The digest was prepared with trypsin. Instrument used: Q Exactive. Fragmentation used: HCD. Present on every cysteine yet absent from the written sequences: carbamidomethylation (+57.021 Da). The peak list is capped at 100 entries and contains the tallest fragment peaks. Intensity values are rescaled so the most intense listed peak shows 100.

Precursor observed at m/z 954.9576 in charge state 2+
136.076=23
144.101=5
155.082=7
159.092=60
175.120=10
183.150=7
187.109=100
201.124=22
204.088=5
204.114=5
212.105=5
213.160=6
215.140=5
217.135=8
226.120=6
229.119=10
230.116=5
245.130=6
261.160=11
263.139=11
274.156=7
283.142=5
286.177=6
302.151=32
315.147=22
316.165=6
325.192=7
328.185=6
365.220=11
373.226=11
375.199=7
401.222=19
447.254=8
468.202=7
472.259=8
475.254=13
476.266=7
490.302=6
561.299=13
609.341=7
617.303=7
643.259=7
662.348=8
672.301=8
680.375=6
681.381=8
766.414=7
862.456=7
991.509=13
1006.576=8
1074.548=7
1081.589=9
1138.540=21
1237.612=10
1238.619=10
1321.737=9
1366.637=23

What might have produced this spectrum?
DIWQEVM(ox)ESLTGESLR [0.99]

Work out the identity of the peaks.
immonium W: 159.09
y1: 175.12
a2: 201.12
b2: 229.12
y5: 561.30
y6: 662.35
b5: 672.30
y8: 862.46
y9: 991.51
y10-CH4SO: 1074.55
y10: 1138.54
y11: 1237.61
y11 isotope: 1238.62
y12: 1366.64

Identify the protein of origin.
Acid phosphatase (NEMVEDRAFT_v1g239170, A7RLP2), residues 331 to 346.

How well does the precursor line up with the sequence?
The calculated m/z is 954.9540, so the error is +3.7 ppm.

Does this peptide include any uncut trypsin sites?
There are none.